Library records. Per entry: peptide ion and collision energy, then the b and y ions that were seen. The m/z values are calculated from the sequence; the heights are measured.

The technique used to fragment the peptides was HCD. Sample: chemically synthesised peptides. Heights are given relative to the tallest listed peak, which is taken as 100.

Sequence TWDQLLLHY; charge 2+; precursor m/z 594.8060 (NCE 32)
• 182.081, 11 = y(1)
• 288.134, 54 = b(2)
• 319.140, 100 = y(2)
• 403.161, 15 = b(3)
• 432.224, 28 = y(3)
• 531.220, 4 = b(4)
• 545.308, 21 = y(4)
• 644.304, 4 = b(5)
• 658.392, 18 = y(5)
• 786.451, 15 = y(6)
• 901.478, 99 = y(7)
• 1087.557, 5 = y(8)

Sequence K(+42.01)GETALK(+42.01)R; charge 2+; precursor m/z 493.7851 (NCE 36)
• 175.119, 24 = y(1)
• 228.134, 10 = b(2)
• 345.224, 18 = y(2)
• 357.177, 3 = b(3)
• 458.309, 9 = y(3)
• 529.346, 16 = y(4)
• 630.393, 37 = y(5)
• 642.346, 1 = b(6)
• 759.436, 17 = y(6)
• 816.457, 100 = y(7)

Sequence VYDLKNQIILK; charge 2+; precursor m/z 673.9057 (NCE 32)
• 147.113, 80 = y(1)
• 260.197, 77 = y(2)
• 263.139, 38 = b(2)
• 373.281, 30 = y(3)
• 378.166, 100 = b(3)
• 428.784, 23 = y(7)(2+)
• 431.227, 17 = b(7)(2+)
• 485.326, 36 = y(8)(2+)
• 486.365, 10 = y(4)
• 487.769, 12 = b(8)(2+)
• 491.250, 10 = b(4)
• 542.840, 41 = y(9)(2+)
• 624.372, 56 = y(10)(2+)
• 728.466, 79 = y(6)
• 856.561, 69 = y(7)
• 861.446, 56 = b(7)
• 969.646, 44 = y(8)
• 974.531, 42 = b(8)
• 1084.672, 82 = y(9)
• 1087.615, 23 = b(9)

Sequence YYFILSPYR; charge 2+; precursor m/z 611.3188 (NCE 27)
• 175.119, 3 = y(1)
• 327.134, 75 = b(2)
• 435.235, 16 = y(3)
• 448.255, 3 = y(7)(2+)
• 474.202, 44 = b(3)
• 522.267, 66 = y(4)
• 587.286, 9 = b(4)
• 635.351, 88 = y(5)
• 700.370, 2 = b(5)
• 748.435, 49 = y(6)
• 895.504, 100 = y(7)
• 1058.567, 8 = y(8)

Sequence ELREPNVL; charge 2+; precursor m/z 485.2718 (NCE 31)
• 132.102, 21 = y(1)
• 231.170, 8 = y(2)
• 370.190, 5 = b(6)(2+)
• 399.235, 2 = b(3)
• 419.725, 5 = b(7)(2+)
• 528.278, 7 = b(4)
• 625.330, 3 = b(5)
• 727.410, 5 = y(6)
• 739.373, 100 = b(6)
• 838.442, 18 = b(7)

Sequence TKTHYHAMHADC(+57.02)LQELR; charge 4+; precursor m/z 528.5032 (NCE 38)
• 175.119, 63 = y(1)
• 230.150, 25 = b(2)
• 288.203, 79 = y(2)
• 331.198, 4 = b(3)
• 369.843, 5 = b(9)(3+)
• 417.246, 51 = y(3)
• 431.865, 7 = b(11)(3+)
• 468.257, 7 = b(4)
• 545.304, 100 = y(4)
• 554.261, 16 = b(9)(2+)
• 571.275, 13 = y(9)(2+)
• 647.293, 31 = b(11)(2+)
• 658.388, 31 = y(5)
• 727.309, 5 = b(12)(2+)
• 818.419, 30 = y(6)
• 933.446, 21 = y(7)
• 970.456, 13 = b(8)
• 1004.483, 20 = y(8)
• 1005.475, 5 = y(16)(2+)
• 1141.542, 5 = y(9)

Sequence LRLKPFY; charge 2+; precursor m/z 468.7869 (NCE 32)
• 182.081, 16 = y(1)
• 256.189, 4 = b(4)(2+)
• 270.192, 11 = b(2)
• 304.716, 41 = b(5)(2+)
• 329.150, 16 = y(2)
• 378.250, 29 = b(6)(2+)
• 383.277, 7 = b(3)
• 426.202, 19 = y(3)
• 511.371, 100 = b(4)
• 755.493, 19 = b(6)

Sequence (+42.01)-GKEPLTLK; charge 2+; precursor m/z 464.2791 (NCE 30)
• 147.113, 74 = y(1)
• 228.134, 35 = b(2)
• 260.197, 32 = y(2)
• 286.194, 1 = y(5)(2+)
• 334.684, 3 = b(6)(2+)
• 357.177, 70 = b(3)
• 361.245, 27 = y(3)
• 414.763, 31 = y(7)(2+)
• 454.230, 3 = b(4)
• 474.329, 5 = y(4)
• 567.314, 6 = b(5)
• 571.381, 100 = y(5)
• 668.361, 10 = b(6)
• 700.424, 34 = y(6)
• 781.445, 6 = b(7)
• 828.519, 1 = y(7)

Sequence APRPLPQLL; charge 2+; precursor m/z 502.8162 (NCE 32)
• 132.102, 12 = y(1)
• 169.097, 7 = b(2)
• 245.186, 29 = y(2)
• 268.171, 3 = b(5)(2+)
• 316.698, 10 = b(6)(2+)
• 380.727, 17 = b(7)(2+)
• 437.269, 7 = b(8)(2+)
• 470.297, 7 = y(4)
• 535.335, 74 = b(5)
• 632.388, 3 = b(6)
• 760.446, 100 = b(7)
• 873.531, 10 = b(8)

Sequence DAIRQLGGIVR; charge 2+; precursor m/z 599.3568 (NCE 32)
• 175.119, 29 = y(1)
• 187.071, 3 = b(2)
• 274.187, 2 = y(2)
• 300.155, 2 = b(3)
• 444.293, 2 = y(4)
• 449.783, 3 = y(8)(2+)
• 456.257, 7 = b(4)
• 501.314, 12 = y(5)
• 506.325, 3 = y(9)(2+)
• 541.843, 100 = y(10)(2+)
• 584.315, 2 = b(5)
• 614.398, 9 = y(6)
• 697.399, 2 = b(6)
• 742.457, 13 = y(7)
• 811.442, 6 = b(8)
• 924.526, 11 = b(9)
• 1023.595, 9 = b(10)

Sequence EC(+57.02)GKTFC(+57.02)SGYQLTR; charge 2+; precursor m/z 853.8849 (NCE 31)
• 175.119, 12 = y(1)
• 276.167, 11 = y(2)
• 290.081, 18 = b(2)
• 347.102, 5 = b(3)
• 389.251, 9 = y(3)
• 475.197, 6 = b(4)
• 514.202, 4 = b(9)(2+)
• 517.309, 11 = y(4)
• 576.245, 15 = b(5)
• 680.373, 6 = y(5)
• 680.838, 14 = y(11)(2+)
• 709.348, 31 = y(12)(2+)
• 723.313, 6 = b(6)
• 737.394, 21 = y(6)
• 789.364, 26 = y(13)(2+)
• 824.426, 38 = y(7)
• 883.344, 3 = b(7)
• 970.376, 1 = b(8)
• 984.457, 57 = y(8)
• 1131.525, 72 = y(9)
• 1190.460, 2 = b(10)
• 1232.573, 100 = y(10)
• 1360.668, 4 = y(11)
• 1417.689, 18 = y(12)

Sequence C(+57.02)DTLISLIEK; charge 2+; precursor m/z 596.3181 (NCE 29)
• 147.113, 19 = y(1)
• 276.065, 62 = b(2)
• 276.155, 25 = y(2)
• 377.113, 64 = b(3)
• 389.239, 10 = y(3)
• 490.197, 20 = b(4)
• 502.324, 8 = y(4)
• 589.356, 90 = y(5)
• 702.440, 100 = y(6)
• 815.524, 59 = y(7)
• 916.571, 86 = y(8)
• 1031.598, 21 = y(9)